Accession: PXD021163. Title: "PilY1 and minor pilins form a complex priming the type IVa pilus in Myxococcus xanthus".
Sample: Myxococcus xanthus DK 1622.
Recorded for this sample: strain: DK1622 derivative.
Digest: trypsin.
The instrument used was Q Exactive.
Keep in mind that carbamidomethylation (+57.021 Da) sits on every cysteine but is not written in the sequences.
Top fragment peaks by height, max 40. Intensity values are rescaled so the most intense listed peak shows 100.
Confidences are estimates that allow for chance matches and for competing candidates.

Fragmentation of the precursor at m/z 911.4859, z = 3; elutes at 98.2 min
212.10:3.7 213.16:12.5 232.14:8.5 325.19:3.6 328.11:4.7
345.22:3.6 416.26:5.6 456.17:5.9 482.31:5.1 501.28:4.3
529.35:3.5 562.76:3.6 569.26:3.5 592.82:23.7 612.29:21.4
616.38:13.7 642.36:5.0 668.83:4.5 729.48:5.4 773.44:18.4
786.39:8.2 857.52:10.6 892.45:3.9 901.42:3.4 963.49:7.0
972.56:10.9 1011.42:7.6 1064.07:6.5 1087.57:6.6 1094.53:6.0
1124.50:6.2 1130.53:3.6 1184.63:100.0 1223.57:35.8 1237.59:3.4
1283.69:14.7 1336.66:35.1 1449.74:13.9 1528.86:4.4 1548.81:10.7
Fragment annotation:
232.14,y2 +GR
345.22,y3 +I
416.26,y4 +A
529.35,y5 +L
616.38,y6 +S
857.52,y8 +QL
1087.57,y10 +DD
1184.63,y11 +P
592.82,y11^2
1283.69,y12 +V
642.36,y12^2
213.16,b2 +VI
892.45,b8
963.49,b9 +A
1094.53,b10 +M
1223.57,b11 +E
612.29,b11^2
1336.66,b12 +L
668.83,b12^2
1449.74,b13 +I
1548.81,b14 +V
328.11,internal PDD
456.17,internal PDDQ
569.26,internal PDDQL
Proposed sequence: VIIDEANHAMELIVPDDQLSLAIGR, probability 99%
Mods: none
Molecular formula: C119H198N32O39S
Calculated mass: 2731.4215 Da
Error: +5.3 ppm
Bonds covered: 15 of 24
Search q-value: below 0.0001
Neutral mass: 2731.436 Da